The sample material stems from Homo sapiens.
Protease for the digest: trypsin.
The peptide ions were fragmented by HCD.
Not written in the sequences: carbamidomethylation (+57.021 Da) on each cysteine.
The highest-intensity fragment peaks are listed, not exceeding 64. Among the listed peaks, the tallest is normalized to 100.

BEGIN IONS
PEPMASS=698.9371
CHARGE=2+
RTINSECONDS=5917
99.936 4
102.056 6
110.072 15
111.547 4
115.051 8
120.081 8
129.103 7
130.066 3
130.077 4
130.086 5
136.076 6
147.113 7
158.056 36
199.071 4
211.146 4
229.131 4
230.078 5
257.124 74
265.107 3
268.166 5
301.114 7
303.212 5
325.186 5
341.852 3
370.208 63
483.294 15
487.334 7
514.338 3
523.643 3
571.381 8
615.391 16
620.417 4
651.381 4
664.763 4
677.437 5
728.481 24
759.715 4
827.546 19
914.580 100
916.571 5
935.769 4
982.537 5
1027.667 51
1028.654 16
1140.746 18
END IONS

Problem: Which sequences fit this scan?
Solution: (carb)-NVLISVLQAIRK
Estimated probability: 0.99

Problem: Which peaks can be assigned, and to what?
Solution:
147.113: y1
303.212: y2
487.334: y4
615.391: y5
728.481: y6
827.546: y7
914.580: y8
1027.667: y9
514.338: y9^2+
1140.746: y10
620.417: y11^2+
158.056: b1
257.124: b2
370.208: b3
483.294: b4
129.103: y1-18
130.086: y1-17
651.381: b6-18
229.131: a2

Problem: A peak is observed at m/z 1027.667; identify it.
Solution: That peak, m/z 1027.667, is y9: the last 9 residues (ISVLQAIRK), charge 1+.

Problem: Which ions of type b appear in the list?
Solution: b1, b2, b3 and b4.